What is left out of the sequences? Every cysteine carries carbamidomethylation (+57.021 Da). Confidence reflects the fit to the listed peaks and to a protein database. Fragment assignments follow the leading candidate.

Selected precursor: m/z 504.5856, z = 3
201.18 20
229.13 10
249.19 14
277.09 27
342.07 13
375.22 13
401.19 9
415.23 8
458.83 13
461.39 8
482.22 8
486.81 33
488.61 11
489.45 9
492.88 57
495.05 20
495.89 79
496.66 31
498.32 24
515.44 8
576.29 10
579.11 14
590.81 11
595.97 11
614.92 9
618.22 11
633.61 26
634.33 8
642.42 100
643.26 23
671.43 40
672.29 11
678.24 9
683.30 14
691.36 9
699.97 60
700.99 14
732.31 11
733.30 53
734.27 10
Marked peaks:
| m/z | ion |
|---|---|
| 482.22 | y4+ |
| 342.07 | y6++ |
| 642.42 | y11++ |
| 229.13 | b2+ |
| 415.23 | b7++ |
| 458.83 | b8++ |
| 277.09 | y2-NH3+ |
| 201.18 | a2+ |
| 683.30 | y6+ or b12++ |
Likeliest peptide: DLDKPFLSNSTM[+15.9949]K
P(correct): 0.90
Lower-ranked matches: none found
Mods: oxidation on M12
Calculated mass: 1510.7337 Da
Precursor error: +0.8 ppm
Intensity explained: 25%
Bonds covered: 4 of 12
Measured neutral mass: 1510.735 Da

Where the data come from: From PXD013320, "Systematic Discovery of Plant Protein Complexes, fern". The biological source of the sample is Ceratopteris richardii. Native protein complexes of fern (Ceratopteris richardii) frond extract were separated by size exclusion chromatography to profile co-fractionating proteins. Runs are consecutive fractions of a single separation, with no treatment comparison. Conditions of this sample: run type: fraction series; material: frond extract; extract: native extract, size exclusion chromatography. Protein cleavage by trypsin. Instrument | Orbitrap Fusion. Fragment tolerance: 0.5 m/z.